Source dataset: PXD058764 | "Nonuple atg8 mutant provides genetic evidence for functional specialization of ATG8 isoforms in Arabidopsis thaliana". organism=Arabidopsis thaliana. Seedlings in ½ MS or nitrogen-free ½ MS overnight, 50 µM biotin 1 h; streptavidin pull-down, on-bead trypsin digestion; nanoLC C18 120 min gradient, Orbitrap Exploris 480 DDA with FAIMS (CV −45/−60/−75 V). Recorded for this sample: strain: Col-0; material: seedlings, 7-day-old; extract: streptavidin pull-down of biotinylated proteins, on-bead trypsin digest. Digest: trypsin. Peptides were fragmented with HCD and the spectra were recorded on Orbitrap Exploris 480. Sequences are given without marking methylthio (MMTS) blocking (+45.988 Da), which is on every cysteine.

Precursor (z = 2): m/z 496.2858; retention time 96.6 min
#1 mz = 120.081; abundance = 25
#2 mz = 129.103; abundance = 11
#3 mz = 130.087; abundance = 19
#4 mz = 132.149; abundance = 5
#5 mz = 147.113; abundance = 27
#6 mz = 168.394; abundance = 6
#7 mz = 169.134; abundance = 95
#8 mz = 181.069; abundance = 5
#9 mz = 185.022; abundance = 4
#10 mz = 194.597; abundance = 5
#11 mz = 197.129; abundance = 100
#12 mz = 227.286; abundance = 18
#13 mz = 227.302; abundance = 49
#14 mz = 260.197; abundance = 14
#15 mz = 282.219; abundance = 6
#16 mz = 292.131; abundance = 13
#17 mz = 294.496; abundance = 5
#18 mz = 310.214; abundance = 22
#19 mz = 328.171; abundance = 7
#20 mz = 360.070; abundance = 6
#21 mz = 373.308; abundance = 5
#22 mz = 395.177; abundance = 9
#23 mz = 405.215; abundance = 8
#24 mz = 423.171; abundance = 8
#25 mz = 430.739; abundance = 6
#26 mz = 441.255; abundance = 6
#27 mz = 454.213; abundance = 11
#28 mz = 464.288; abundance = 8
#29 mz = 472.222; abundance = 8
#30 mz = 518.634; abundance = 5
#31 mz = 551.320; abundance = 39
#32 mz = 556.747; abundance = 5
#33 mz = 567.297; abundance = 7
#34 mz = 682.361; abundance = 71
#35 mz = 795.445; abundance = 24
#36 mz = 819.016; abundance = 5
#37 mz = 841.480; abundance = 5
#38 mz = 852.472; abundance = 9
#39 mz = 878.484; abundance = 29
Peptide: [Delta:H(2)C(2)]-LGLMSGFIK
Chance of being right: 85%
Other contenders: none close
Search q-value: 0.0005
Observed mass: 990.557 Da
Fragment matches:
  120.081 immonium F
  129.103 y(1)-H2O
  130.087 y(1)-NH3
  147.113 y(1)
  169.134 a(2)
  197.129 b(2)
  260.197 y(2)
  282.219 a(3)
  292.131 internal SGF
  310.214 b(3)
  405.215 internal SGFI
  423.171 internal MSGF
  441.255 b(4)
  464.288 y(4)
  551.320 y(5)
  567.297 b(6)-H2O
  682.361 y(6)
  795.445 y(7)
  852.472 y(8)